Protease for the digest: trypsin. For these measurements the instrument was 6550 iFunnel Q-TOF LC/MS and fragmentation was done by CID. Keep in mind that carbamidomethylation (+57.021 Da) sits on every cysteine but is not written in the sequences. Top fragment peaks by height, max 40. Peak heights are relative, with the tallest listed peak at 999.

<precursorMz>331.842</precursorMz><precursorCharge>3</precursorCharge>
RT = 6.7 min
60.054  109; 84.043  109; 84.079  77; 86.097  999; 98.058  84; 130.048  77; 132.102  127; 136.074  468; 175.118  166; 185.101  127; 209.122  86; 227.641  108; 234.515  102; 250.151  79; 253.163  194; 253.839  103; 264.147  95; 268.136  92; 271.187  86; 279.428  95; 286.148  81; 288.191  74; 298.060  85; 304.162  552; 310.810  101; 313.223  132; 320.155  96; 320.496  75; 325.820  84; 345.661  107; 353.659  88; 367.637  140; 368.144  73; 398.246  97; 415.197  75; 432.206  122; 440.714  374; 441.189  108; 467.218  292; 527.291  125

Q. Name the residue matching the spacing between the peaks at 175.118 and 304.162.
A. Delta = 129.044; match: glutamate (E) (residue mass 129.043).

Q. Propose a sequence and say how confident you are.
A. IRQEYER
Match probability: 0.98

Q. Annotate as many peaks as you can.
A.
m/z 86.097: imm(L/I)
m/z 304.162: y2
m/z 136.074: imm(Y)
m/z 440.714: y6 2+
m/z 467.218: y3
m/z 253.163: b2-NH3
m/z 175.118: y1
m/z 527.291: b4
m/z 432.206: y6-NH3 2+
m/z 84.043: imm(E-H2O)
m/z 398.246: b3
m/z 264.147: b4 2+
m/z 353.659: y5-H2O 2+
m/z 286.148: y2-H2O

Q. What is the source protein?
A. V-type proton ATPase subunit E (L484_012086, W9RQ18, Morus notabilis), residues 51 to 57.

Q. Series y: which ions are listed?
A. y1, y2, y3 and y6.

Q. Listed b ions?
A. b3 and b4.